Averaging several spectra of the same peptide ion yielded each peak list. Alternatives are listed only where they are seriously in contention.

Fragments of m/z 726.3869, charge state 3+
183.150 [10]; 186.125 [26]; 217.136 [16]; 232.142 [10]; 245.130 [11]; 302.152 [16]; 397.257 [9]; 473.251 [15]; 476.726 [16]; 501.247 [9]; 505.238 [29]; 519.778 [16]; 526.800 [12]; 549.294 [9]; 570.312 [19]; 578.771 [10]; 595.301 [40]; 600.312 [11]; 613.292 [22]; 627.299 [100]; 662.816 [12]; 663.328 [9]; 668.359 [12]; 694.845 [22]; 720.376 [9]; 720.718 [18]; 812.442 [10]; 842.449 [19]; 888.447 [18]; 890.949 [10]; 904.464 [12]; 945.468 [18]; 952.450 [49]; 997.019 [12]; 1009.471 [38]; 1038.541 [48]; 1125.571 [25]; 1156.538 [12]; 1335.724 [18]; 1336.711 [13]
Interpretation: GKGKNDNKPLSPETWQHLK
ID confidence: strong
PTMs: none
Calculated monoisotopic mass: 2176.1389 Da
Cleavages seen: 7 of 18
From protein: Phosphoenolpyruvate carboxykinase (ATP) (pckA, P22259)
Organism: Escherichia coli
Order taken from the database: G1-K2, G3-D6, N7-K8, P9-L10, P12-E13, T14-Q16, H17-K19
Interpreted peaks: 186.125 = b2, 397.257 = y3, 519.778 = y8++, 526.800 = b10++, 570.312 = b11++, 600.312 = b6, 668.359 = y11++, 720.376 = precursor-H2O+++, 720.718 = precursor-NH3+++, 812.442 = y6, 842.449 = b8, 890.949 = b16++, 1038.541 = y8, 1125.571 = y9, 1335.724 = y11, 1336.711 = y11 isotope

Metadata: The sample was sourced from Escherichia coli. Precursor fragmentation: HCD.